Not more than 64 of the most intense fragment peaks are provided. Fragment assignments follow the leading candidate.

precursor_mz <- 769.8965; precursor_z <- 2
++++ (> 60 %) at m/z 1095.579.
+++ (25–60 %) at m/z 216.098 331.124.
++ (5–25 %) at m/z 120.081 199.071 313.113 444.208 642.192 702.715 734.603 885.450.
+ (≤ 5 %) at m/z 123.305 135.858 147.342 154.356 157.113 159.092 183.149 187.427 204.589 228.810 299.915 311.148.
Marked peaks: 885.450 y7+ | 1095.579 y9+ +PI | 216.098 b2+ +NT | 331.124 b3+ +D | 444.208 b4+ +I | 199.071 b2-NH3+ | 313.113 b3-H2O+ | 120.081 F immonium
ID: NTDIPIFLYGETR
Match probability: 0.90
Competing matches: nothing close
Chemical formula: C70H107N17O22 | Theoretical neutral mass: 1537.7777 Da | Precursor error: +0.5 ppm | Matched intensity: 76% | Backbone bonds with an ion: 4 of 12 | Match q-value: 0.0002 | Species: Candidatus Thiodictyon | Observed mass: 1537.778 Da | Order taken from the database: N1-T2, P5-I6, F7-R13

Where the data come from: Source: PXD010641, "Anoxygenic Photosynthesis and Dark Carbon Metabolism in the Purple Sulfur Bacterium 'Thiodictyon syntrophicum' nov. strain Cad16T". Taxon: Candidatus Thiodictyon syntrophicum str. Cad16. Cell pellets lysed in sodium deoxycholate, sonicated, digested with iST kit; nanoLC C18 column, Q Exactive DDA, label-free quantification with MaxQuant. Recorded for this sample: strain: Cad16T; genome: GCA_002813775.1; material: cells from in situ dialysis bag culture; medium: autotrophic Pfennig's medium II; setting: Lake Cadagno chemocline, in situ. Digest: trypsin. Acquisition: HCD on Q Exactive.